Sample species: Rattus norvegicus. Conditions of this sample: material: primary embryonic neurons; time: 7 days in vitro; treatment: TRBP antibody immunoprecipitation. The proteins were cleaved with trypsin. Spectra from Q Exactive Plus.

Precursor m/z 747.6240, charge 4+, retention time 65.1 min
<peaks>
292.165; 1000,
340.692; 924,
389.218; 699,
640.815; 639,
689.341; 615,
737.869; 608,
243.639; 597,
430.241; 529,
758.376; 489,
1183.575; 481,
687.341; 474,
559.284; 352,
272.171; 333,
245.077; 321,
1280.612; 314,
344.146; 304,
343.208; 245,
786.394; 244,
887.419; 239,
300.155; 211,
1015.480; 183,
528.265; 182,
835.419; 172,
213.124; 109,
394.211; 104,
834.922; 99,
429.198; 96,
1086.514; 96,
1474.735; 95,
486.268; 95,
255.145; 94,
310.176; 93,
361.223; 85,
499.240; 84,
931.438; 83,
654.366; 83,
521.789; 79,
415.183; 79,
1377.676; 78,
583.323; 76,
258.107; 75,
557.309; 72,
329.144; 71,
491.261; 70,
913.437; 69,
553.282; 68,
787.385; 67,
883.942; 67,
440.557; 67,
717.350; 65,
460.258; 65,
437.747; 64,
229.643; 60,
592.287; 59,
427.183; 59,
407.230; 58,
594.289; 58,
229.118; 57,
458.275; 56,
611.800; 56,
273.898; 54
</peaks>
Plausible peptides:
#1 ALDEVTSSQPPPPPPPPPPAQEAQESAPR, 99%
Monoisotopic mass: 2986.4672 Da; Error: -0.1 ppm; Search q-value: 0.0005; Protein match: Drebrin (Dbn1, Q07266); Taxon: Rattus norvegicus; Order taken from the database: A1-D3, T6-Q9, P28-R29
Fragment assignments:
- PPP internal, 292.165
- PPPP internal, 389.218
- y12++, 640.815
- y13++, 689.341
- y14++, 737.869
- y4, 430.241
- y7, 758.376
- y11, 1183.575
- y6, 687.341
- y5, 559.284
- y2, 272.171
- DE internal, 245.077
- y12, 1280.612
- DEV internal, 344.146
- y3, 343.208
- y15++, 786.394
- y8, 887.419
- b3, 300.155
- y9, 1015.480
- b5, 528.265
- y16++ isotope, 835.419
- PPAQ internal, 394.211
- y16++, 834.922
- b4, 429.198
- y10, 1086.514
- y14, 1474.735
- PPPPP internal, 486.268
- y2-NH3, 255.145
- y9-H2O++, 499.240
- b9, 931.438
- y13, 1377.676
- PPPPPP internal, 583.323
- QE internal, 258.107
- PPPPPA internal, 557.309
- AQE internal, 329.144
- PPPAQ internal, 491.261
- PPPPA internal, 460.258
- y11++, 592.287
- PPAQEA internal, 594.289
- LD internal, 229.118